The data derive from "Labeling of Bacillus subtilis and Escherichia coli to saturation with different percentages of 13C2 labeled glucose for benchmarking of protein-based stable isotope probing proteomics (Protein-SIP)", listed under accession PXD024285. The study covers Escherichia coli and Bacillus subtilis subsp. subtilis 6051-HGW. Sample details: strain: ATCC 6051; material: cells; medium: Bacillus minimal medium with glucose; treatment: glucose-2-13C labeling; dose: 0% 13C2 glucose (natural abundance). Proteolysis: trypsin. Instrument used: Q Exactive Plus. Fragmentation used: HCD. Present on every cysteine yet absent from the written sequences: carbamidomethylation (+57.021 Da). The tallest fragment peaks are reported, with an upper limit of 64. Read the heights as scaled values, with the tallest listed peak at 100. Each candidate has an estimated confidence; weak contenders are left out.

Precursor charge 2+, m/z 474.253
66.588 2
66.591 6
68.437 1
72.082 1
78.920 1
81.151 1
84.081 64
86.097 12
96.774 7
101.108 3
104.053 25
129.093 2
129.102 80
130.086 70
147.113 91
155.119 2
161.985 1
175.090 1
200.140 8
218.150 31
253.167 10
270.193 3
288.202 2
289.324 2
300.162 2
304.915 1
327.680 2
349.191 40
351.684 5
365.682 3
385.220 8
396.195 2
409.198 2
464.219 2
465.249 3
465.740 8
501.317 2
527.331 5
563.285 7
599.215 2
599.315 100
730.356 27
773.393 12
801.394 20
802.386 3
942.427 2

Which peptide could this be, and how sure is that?
IRDVDMAK 0.99

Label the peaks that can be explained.
* 147.113 = y(1)
* 218.150 = y(2)
* 349.191 = y(3)
* 464.219 = y(4)
* 563.285 = y(5)
* 270.193 = b(2)
* 385.220 = b(3)
* 599.315 = b(5)
* 300.162 = b(5)^2
* 730.356 = b(6)
* 365.682 = b(6)^2
* 801.394 = b(7)
* 129.102 = y(1)-18
* 130.086 = y(1)-17
* 200.140 = y(2)-18
* 409.198 = y(7)-17^2
* 253.167 = b(2)-17
* 465.249 = precursor-18^2
* 465.740 = precursor-17^2
* 72.082 = immonium V
* 84.081 = immonium K-17
* 86.097 = immonium L/I
* 101.108 = immonium K
* 104.053 = immonium M

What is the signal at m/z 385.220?
Peak at m/z 385.220, assigned b(3): the first 3 residues (IRD), charge 1+.

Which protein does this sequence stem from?
Putative flagellin YvzB (yvzB, O34366, Bacillus subtilis), residues 119 to 126; it is shared, with other genes numbering 1.